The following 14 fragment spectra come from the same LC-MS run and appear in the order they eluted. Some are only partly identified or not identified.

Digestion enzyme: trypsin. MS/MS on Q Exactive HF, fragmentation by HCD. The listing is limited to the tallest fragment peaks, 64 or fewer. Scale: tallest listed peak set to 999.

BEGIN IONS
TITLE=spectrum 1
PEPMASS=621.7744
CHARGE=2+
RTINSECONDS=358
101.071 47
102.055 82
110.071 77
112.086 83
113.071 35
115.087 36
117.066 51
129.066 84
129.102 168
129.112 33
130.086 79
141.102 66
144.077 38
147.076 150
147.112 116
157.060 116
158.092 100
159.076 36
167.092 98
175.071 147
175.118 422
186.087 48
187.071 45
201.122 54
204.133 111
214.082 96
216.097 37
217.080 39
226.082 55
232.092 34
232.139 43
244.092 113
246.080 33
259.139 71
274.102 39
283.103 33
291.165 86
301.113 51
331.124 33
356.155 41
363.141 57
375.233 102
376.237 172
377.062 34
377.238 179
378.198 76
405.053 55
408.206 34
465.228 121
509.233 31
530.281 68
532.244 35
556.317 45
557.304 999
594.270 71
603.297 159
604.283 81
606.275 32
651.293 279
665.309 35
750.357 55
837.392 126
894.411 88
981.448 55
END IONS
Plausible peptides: unassigned

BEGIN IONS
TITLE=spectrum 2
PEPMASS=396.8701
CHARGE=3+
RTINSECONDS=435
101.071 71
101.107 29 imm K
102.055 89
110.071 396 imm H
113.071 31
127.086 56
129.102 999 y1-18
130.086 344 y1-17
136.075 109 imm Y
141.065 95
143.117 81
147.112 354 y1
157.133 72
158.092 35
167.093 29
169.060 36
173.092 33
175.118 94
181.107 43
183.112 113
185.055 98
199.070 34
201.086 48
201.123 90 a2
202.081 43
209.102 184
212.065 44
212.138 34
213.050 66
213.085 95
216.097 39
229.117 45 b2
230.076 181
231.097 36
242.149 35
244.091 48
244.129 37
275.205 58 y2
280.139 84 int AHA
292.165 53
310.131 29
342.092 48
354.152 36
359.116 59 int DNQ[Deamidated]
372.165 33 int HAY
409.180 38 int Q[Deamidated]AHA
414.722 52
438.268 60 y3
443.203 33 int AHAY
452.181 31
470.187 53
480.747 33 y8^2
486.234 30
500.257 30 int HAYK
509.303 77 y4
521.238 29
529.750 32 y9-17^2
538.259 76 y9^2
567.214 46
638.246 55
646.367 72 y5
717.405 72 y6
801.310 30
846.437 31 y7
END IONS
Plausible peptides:
  LDNQ[Deamidated]AHAYKK, moderate
  LDN[Deamidated]QAHAYKK, very weak

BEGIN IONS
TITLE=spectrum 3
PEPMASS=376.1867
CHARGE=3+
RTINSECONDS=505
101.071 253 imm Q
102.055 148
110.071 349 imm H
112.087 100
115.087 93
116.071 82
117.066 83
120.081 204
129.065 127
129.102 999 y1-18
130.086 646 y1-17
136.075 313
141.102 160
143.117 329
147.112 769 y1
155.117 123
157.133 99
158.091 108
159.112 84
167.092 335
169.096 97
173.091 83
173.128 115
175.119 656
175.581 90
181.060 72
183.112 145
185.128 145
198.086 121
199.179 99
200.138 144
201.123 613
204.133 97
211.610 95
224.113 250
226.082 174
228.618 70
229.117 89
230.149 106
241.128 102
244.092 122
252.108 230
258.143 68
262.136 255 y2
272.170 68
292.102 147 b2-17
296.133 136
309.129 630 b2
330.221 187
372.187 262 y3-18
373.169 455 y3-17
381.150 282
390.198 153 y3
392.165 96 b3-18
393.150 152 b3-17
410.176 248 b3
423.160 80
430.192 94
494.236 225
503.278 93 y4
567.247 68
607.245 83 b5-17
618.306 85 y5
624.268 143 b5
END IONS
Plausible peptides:
  NH[Carbamidomethyl]TVDIQDK, weak
  [Carbamidomethyl]-NHTVDIQDK, very weak

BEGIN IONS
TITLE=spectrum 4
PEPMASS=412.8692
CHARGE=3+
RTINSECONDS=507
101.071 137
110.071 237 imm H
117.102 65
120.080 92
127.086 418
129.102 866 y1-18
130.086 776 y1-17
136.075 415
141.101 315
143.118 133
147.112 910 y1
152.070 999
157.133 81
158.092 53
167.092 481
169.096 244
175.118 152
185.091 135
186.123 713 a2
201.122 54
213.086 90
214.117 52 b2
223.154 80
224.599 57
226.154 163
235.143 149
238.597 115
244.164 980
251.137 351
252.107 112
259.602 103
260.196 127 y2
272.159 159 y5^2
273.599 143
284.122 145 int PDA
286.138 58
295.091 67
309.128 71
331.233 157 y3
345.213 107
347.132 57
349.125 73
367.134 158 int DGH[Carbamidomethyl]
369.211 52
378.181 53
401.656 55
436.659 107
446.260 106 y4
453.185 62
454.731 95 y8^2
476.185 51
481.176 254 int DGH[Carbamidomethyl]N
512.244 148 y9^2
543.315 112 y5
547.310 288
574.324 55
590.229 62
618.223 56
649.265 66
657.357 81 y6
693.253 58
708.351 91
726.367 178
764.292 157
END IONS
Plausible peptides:
  NVDGH[Carbamidomethyl]NPDAIK, moderate

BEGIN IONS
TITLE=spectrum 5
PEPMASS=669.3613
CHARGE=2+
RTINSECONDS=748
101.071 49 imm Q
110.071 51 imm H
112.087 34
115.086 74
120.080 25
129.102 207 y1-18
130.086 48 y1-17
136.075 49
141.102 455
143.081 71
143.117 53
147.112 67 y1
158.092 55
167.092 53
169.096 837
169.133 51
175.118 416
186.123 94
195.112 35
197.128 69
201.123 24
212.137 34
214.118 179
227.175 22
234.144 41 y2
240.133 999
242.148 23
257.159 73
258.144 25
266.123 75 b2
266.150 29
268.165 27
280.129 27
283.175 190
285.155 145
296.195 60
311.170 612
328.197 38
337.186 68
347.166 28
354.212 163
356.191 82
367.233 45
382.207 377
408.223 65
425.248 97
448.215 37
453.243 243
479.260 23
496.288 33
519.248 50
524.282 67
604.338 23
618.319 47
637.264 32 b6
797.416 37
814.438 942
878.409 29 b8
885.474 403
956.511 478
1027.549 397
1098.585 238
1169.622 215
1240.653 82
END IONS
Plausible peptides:
  AH[Carbamidomethyl]GGEQIQIISK, very weak
  [Carbamidomethyl]-AHGGEQIQIISK, very weak

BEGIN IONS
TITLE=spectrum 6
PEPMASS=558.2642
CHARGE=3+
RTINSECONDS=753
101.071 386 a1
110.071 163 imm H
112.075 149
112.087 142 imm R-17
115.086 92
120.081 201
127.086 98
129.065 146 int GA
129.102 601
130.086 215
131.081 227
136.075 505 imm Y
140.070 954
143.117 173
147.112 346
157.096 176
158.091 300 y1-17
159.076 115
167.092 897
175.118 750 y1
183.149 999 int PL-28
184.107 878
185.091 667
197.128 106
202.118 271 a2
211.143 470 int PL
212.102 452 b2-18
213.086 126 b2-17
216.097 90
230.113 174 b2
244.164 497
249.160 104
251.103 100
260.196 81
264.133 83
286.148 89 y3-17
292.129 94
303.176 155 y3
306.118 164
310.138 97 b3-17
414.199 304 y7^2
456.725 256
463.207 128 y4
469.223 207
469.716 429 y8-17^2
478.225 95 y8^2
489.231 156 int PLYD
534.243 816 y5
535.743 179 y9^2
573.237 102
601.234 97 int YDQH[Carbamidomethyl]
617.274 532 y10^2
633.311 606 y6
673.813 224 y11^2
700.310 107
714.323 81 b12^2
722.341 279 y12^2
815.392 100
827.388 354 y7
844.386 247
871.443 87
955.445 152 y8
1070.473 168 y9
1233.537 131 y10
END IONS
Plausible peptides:
  QTPLYDQH[Carbamidomethyl]VAC[Carbamidomethyl]GAR, strong
Intensity explained: 55%
Cleavages seen: 12 of 13
Order not shown by the fragments: Q1-T2

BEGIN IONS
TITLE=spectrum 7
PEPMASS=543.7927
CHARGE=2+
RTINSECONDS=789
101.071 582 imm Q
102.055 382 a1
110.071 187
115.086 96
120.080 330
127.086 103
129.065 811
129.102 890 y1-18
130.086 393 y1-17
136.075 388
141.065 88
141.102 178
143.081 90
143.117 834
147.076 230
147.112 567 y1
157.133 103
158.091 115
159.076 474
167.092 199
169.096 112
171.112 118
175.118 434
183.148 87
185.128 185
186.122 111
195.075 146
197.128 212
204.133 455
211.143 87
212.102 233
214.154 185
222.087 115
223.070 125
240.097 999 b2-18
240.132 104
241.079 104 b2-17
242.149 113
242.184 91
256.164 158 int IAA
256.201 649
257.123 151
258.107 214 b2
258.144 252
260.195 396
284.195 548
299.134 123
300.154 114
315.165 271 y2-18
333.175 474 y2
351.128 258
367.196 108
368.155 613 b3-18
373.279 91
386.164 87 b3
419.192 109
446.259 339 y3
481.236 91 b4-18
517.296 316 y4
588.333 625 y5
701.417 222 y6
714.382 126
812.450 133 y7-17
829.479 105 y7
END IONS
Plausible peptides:
  EQQIAALE[Carbamidomethyl]K, moderate

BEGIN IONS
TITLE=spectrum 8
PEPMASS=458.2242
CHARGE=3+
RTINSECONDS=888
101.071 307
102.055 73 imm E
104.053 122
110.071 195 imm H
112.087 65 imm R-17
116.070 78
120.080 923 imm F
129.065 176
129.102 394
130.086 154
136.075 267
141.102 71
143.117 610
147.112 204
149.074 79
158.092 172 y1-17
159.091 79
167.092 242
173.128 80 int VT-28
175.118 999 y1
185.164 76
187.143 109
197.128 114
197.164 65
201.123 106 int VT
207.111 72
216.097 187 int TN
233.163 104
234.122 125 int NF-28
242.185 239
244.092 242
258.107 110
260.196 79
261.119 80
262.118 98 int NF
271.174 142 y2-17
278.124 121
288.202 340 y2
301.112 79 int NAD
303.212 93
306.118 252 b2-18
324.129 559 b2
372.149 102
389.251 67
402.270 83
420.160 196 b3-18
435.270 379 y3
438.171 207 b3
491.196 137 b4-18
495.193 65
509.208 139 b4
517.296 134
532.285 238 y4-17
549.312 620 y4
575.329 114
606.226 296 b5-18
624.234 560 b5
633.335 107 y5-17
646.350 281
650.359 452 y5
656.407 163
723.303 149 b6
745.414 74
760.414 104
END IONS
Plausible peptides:
  [Carbamidomethyl]-EHNADVTNFIR, weak
  EH[Carbamidomethyl]NADVTNFIR, very weak

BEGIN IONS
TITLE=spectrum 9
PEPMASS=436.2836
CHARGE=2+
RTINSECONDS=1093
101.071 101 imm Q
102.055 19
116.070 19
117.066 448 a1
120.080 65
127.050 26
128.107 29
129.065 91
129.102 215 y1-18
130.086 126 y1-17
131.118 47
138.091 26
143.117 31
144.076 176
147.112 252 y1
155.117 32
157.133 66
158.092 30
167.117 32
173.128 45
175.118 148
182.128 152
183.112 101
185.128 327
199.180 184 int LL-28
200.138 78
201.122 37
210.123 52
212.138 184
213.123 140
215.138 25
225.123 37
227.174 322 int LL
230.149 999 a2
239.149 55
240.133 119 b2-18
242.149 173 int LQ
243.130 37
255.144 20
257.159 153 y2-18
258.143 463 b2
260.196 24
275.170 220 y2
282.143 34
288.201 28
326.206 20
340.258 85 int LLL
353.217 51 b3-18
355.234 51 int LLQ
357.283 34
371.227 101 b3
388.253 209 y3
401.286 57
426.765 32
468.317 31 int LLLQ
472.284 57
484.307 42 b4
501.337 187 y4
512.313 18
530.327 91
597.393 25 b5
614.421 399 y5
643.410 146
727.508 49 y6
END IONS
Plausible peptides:
  [Carbamidomethyl]-SLLLLQK, moderate

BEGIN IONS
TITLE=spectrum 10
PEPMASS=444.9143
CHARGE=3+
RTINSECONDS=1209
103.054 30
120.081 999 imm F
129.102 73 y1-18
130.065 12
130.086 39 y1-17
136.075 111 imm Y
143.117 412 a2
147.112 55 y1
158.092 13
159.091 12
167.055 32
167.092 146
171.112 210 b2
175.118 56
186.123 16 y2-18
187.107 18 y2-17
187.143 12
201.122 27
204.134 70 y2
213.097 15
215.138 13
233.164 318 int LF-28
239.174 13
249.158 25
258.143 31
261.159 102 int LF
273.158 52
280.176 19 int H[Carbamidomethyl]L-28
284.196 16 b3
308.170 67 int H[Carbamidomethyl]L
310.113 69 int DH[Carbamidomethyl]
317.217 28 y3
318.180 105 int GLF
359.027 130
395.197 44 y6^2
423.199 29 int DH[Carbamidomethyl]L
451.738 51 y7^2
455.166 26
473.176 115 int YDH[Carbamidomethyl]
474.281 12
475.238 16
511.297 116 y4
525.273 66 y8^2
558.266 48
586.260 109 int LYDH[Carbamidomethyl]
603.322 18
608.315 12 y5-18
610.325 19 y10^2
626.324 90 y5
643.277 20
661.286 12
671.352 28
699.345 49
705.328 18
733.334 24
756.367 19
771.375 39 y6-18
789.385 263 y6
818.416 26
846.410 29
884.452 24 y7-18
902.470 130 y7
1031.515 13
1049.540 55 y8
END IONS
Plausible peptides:
  IGLFLYDH[Carbamidomethyl]LGK, strong
Intensity explained: 80%
Cleavages seen: 10 of 10
Order not shown by the fragments: none

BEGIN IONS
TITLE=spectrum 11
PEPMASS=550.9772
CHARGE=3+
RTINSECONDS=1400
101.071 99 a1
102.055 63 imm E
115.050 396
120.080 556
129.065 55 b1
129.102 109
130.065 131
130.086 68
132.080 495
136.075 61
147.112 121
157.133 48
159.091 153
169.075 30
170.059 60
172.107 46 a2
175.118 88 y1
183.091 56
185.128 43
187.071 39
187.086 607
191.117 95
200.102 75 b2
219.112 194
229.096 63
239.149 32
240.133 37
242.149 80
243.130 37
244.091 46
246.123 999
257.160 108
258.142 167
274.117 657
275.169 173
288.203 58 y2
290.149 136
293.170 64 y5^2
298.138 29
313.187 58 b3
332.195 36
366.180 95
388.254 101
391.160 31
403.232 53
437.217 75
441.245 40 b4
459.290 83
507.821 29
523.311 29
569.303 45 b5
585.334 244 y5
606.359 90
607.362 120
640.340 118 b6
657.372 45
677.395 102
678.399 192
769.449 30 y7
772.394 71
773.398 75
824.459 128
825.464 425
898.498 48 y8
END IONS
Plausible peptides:
  [Carbamidomethyl]-AAIQQAIEALPAELR, weak

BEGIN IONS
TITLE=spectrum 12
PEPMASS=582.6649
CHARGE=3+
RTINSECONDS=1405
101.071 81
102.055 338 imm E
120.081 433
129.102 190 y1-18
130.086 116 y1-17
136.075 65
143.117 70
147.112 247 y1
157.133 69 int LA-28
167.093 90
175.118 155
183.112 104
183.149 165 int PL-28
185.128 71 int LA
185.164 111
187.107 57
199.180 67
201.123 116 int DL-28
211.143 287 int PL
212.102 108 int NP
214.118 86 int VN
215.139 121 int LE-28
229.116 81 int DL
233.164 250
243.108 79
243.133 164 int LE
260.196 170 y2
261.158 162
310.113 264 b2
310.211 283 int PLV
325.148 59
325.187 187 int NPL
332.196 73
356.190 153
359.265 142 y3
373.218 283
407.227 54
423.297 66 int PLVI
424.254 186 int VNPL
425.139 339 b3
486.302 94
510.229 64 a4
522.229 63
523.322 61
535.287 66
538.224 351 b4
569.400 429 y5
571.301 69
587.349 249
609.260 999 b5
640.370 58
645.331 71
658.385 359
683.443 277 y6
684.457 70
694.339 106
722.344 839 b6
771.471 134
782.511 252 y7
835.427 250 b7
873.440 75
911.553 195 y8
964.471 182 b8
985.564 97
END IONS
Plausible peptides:
  [Carbamidomethyl]-DHDLALLEVNPLVIK, weak
  DH[Carbamidomethyl]DLALLEVNPLVIK, very weak

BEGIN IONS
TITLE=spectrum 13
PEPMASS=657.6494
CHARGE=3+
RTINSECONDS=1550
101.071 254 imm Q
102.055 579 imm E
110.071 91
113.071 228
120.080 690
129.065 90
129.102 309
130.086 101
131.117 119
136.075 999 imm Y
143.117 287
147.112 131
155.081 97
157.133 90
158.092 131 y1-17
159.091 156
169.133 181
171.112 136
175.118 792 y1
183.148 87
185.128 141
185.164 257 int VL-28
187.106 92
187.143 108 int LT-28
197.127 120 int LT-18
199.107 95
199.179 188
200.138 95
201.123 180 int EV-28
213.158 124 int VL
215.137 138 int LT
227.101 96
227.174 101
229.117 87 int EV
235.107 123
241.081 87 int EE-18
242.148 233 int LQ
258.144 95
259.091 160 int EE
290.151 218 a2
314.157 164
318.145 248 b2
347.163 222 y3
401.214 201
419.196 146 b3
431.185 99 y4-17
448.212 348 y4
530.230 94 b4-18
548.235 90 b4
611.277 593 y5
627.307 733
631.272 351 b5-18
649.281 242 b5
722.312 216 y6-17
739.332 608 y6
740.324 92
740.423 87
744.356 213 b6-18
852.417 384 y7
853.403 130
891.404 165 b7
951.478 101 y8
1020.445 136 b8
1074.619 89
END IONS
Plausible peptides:
  [Carbamidomethyl]-M[Oxidation]LTETLEEVLQYTGDR, moderate

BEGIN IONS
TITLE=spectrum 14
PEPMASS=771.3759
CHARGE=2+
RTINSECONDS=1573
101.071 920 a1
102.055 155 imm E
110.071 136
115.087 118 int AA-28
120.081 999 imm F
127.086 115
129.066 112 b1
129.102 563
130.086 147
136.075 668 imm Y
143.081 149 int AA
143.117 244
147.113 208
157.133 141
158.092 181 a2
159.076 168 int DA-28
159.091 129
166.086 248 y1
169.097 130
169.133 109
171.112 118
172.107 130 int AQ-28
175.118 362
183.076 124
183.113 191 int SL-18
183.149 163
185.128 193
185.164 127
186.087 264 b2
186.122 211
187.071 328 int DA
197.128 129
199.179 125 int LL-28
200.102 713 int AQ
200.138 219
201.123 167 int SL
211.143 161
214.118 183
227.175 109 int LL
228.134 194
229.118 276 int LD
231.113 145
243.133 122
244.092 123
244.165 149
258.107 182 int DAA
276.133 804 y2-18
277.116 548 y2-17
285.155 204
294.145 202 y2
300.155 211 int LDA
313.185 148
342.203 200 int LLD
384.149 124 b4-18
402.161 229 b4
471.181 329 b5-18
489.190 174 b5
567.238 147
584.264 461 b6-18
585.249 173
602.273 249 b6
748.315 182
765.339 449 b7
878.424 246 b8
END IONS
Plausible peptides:
  [Carbamidomethyl]-AGSESLYLLDAAQF, strong
Intensity explained: 65%
Cleavages seen: 9 of 13
Order not shown by the fragments: S3-E4, L9-A12